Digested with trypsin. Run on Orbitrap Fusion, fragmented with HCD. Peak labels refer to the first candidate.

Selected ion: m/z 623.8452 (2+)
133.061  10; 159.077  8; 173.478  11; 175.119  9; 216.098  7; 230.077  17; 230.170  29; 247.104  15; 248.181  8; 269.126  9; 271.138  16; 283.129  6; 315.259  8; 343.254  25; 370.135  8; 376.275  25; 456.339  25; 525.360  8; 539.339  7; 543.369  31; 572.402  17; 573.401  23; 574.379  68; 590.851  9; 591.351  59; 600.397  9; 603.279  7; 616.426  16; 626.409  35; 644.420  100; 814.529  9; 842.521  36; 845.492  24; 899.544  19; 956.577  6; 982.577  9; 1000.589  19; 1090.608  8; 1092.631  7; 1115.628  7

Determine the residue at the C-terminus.
The residue is asparagine (N).

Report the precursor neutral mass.
First m/z − 1.00728, then × 2: 1245.676 Da.

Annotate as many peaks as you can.
y1 at 133.061, y2 at 247.104, y6 at 603.279, b1 at 343.254, b2 at 456.339, b3 at 543.369, b4 at 644.420, b6 at 842.521, b7 at 899.544, b8 at 1000.589, y2-NH3 at 230.077, b3-H2O at 525.360, b4-H2O at 626.409, b8-H2O at 982.577, a1 at 315.259, a4 at 616.426, a6 at 814.529, int(TG) at 159.077, int(TN) at 216.098, whole tag at 230.170

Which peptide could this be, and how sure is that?
[TMT6plex]-LISTPTGTNN
ID confidence: 0.99

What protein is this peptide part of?
Uncharacterized protein (CHLRE_18g750047v5, A0A2K3CNK7), residues 2011 to 2020; it is shared, with other genes numbering 1.